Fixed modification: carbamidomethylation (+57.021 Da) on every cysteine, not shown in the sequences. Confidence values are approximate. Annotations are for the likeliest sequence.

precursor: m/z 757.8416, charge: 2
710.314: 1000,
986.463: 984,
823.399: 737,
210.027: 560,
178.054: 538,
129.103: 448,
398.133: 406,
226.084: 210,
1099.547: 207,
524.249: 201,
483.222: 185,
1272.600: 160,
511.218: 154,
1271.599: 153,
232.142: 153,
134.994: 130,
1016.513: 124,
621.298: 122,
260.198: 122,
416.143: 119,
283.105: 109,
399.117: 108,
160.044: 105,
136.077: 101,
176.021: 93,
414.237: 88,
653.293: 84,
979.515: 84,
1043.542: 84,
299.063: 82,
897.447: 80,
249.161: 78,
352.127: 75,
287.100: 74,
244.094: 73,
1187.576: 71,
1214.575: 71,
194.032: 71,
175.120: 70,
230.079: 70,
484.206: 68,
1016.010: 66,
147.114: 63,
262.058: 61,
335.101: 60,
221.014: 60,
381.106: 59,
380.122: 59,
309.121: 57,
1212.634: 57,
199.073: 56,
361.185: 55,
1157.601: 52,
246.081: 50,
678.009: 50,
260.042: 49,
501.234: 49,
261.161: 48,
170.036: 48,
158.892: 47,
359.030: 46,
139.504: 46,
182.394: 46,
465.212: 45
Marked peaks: y1 +R at 175.120; y2 +G at 232.142; y3 +E at 361.185; y4 +Y at 524.249; y5 +E at 653.293; y6 +G at 710.314; y7 +L at 823.399; y8 +Y at 986.463; y9 +I at 1099.547; y10 +D at 1214.575; y11 +G at 1271.599; b2 +EN at 244.094; b4 +GD at 416.143; b2-H2O at 226.084; b3-H2O at 283.105; b4-H2O at 398.133; b4-NH3 at 399.117; b5-H2O at 511.218; int NGD at 287.100; Y immonium at 136.077; y11 M+1 at 1272.600
Possible sequences:
1) ENGDIYLGEYEGR [0.99]
Monoisotopic mass: 1513.6685 Da
Intensity explained: 54%
Cleavages seen: 11 of 12
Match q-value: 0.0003
Species: Kuenenia stuttgartiensis

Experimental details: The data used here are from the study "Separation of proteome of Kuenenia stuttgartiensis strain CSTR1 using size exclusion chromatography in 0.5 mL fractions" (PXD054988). Biological source: Candidatus Kuenenia stuttgartensis. The sample: run type: fraction series; strain: CSTR1; material: cell extract; extract: size exclusion fraction F18 (0.5 mL); fraction: F18. Digest: trypsin. How were the spectra acquired? On Orbitrap Fusion, using HCD.